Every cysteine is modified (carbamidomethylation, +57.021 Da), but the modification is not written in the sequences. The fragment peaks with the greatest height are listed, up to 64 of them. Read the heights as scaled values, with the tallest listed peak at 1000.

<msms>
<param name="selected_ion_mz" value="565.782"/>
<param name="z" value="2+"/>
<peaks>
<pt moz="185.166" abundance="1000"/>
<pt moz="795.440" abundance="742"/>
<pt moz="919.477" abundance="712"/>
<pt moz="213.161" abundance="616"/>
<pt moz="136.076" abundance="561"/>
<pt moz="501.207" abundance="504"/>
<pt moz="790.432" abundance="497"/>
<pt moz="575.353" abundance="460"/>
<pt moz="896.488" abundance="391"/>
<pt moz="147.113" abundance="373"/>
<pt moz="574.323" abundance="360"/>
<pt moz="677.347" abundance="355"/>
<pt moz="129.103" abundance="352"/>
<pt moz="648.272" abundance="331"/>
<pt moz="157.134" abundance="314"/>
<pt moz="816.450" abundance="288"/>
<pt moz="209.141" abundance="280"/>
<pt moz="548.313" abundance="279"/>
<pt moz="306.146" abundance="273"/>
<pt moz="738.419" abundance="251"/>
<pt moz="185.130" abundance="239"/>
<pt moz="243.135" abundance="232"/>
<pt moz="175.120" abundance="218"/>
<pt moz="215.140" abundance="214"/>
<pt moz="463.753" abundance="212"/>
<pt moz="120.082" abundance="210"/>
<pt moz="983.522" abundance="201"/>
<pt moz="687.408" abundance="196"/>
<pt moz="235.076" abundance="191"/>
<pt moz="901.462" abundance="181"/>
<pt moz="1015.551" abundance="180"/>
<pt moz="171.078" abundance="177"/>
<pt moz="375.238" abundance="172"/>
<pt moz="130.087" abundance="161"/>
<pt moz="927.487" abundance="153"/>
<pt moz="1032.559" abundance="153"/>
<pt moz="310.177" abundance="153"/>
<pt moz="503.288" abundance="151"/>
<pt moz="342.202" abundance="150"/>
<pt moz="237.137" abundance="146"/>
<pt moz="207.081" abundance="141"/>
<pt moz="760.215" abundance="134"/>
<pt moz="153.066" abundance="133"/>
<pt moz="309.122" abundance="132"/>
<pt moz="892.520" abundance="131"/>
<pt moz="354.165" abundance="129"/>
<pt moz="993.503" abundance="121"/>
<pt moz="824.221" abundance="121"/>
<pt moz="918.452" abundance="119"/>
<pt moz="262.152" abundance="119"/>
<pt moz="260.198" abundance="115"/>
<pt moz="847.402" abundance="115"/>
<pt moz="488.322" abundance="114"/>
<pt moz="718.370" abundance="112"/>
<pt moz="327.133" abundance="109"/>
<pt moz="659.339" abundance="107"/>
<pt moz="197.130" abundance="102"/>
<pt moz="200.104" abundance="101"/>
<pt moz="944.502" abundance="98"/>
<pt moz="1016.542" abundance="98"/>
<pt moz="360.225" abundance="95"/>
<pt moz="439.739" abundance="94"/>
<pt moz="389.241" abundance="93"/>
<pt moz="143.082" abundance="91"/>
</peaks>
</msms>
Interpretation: M[+15.9949]STGYSILSR, 0.99
Calculated mass: 1129.5438 Da | Bond coverage: 9 of 9 | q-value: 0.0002 | Organism: Arabidopsis thaliana
Annotation:
y7+ 795.440
Y immonium 136.076
y5+ 575.353
y8+ 896.488
y6+ 738.419
y1+ 175.120
y9+ 983.522
b2+ 235.076
b2-CH4SO+ 171.078
y3+ 375.238
a2+ 207.081
y2+ 262.152
y4+ 488.322
y8-H2O++ 439.739

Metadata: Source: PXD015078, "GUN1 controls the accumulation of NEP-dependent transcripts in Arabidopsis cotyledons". Source organism: Arabidopsis thaliana. Experimental condition: strain: Col-0; genotype: wild type; material: seedlings (cotyledons); treatment: none (no lincomycin); time: 6 days after sowing; extract: soluble protein fraction. Enzymatic digestion was performed using trypsin. Which instrument? Q Exactive.